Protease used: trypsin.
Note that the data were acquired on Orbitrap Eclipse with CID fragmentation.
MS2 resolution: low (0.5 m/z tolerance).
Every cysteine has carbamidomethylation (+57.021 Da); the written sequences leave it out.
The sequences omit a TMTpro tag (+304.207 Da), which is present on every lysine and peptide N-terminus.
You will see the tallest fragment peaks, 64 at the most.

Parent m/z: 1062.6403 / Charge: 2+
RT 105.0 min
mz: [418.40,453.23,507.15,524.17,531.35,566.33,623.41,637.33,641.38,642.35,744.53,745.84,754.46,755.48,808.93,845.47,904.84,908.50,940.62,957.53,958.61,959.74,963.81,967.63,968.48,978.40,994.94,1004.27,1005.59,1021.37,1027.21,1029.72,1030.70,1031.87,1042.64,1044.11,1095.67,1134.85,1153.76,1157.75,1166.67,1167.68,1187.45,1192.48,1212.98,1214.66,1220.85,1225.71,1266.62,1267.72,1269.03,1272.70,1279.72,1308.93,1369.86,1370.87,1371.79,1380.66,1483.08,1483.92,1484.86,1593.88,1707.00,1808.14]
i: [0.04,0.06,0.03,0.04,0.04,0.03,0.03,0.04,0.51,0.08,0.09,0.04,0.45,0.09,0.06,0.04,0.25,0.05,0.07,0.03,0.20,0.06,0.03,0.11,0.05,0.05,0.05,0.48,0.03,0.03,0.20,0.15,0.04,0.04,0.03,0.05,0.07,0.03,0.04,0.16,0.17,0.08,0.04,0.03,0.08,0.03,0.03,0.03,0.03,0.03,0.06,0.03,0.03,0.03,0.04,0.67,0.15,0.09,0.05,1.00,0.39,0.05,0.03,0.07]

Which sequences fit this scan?
LLGGVTIAQGGVLPNIQAV
P(correct): 99%
Other candidates: n/a

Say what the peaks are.
- b(1)+, 418.40
- b(2)+, 531.35
- y(6)-H2O+, 623.41
- y(6)+, 641.38
- y(6)+ isotope, 642.35
- b(5)+, 744.53
- y(7)+, 754.46
- y(7)+ isotope, 755.48
- b(6)+, 845.47
- b(7)-H2O+, 940.62
- b(7)+, 958.61
- b(7)+ isotope, 959.74
- y(10)+, 967.63
- y(10)+ isotope, 968.48
- b(8)+, 1029.72
- b(8)+ isotope, 1030.70
- y(11)+, 1095.67
- b(9)+, 1157.75
- y(12)+, 1166.67
- y(12)+ isotope, 1167.68
- b(10)+, 1214.66
- y(13)+, 1279.72
- b(12)+, 1370.87
- b(12)+ isotope, 1371.79
- y(14)+, 1380.66
- b(13)+, 1483.92
- b(13)+ isotope, 1484.86
- y(17)+, 1593.88
- y(18)+, 1707.00
- b(16)+, 1808.14